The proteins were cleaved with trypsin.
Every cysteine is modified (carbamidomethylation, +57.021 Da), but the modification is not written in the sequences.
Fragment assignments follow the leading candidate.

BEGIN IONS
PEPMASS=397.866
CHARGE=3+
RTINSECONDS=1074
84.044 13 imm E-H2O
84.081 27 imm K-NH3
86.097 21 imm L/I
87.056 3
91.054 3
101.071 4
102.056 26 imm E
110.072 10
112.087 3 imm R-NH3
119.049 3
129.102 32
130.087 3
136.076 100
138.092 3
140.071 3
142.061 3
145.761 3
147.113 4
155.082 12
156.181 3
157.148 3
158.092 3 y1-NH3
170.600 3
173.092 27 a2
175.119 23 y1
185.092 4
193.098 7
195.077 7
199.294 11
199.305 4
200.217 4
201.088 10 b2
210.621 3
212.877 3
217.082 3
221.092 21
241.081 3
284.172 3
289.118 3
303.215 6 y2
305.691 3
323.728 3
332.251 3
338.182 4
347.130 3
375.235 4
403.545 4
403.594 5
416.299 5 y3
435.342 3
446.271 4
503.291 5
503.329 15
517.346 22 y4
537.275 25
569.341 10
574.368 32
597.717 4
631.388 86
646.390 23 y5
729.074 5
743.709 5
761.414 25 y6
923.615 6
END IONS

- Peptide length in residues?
  It contains 10 residues.

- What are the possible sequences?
  AEETDETLKR
Match confidence: 0.99

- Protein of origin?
  ZU5 domain-containing protein (A0A5K4FFN6), residues 2115 to 2124; number of other genes with the same peptide: 2.

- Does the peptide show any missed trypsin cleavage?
  Total missed: 1 (after K9).